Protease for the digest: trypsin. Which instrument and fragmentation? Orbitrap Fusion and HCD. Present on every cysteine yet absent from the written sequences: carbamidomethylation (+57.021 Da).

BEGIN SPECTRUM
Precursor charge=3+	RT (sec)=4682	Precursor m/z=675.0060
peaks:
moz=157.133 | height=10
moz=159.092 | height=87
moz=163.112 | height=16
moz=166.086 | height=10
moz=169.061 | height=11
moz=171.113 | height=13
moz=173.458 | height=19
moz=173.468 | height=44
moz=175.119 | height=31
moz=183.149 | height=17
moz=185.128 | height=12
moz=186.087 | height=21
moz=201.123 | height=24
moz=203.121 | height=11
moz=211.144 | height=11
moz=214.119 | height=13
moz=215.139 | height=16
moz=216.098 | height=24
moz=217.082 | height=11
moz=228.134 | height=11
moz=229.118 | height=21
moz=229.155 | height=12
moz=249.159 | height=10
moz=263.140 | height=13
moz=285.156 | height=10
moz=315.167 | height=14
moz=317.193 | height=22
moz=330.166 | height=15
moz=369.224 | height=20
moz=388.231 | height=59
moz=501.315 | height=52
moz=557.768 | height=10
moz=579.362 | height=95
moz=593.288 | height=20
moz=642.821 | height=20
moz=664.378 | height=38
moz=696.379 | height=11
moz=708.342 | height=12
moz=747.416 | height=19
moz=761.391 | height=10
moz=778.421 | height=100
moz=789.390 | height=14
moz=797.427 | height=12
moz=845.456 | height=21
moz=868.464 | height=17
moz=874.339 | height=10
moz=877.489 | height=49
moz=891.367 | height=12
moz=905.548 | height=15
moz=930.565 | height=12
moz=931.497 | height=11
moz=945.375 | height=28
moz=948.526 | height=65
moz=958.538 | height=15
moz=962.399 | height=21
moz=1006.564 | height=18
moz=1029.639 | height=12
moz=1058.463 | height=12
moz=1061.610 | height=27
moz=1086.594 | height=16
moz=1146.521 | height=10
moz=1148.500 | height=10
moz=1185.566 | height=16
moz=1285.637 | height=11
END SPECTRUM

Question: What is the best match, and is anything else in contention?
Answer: ANFEENWAIAVNYLAAAR
How sure: confident, 99%

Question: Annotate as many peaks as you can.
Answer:
y1	175.119
y3	317.193
y4	388.231
y5	501.315
y6	664.378
y7	778.421
y8	877.489
y9	948.526
y10	1061.610
b2	186.087
b7	891.367
b8	962.399
b10	1146.521
y7-NH3	761.391
y9-NH3	931.497
b2-NH3	169.061
b7-NH3	874.339
b8-NH3	945.375
b9-NH3	1058.463
internal AI-CO	157.133
internal AV	171.113
internal AI	185.128
internal VN	214.119
internal AVN	285.156
immonium W	159.092

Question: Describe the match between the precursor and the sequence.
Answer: The m/z should be 675.0059 in theory, so the error is +0.1 ppm.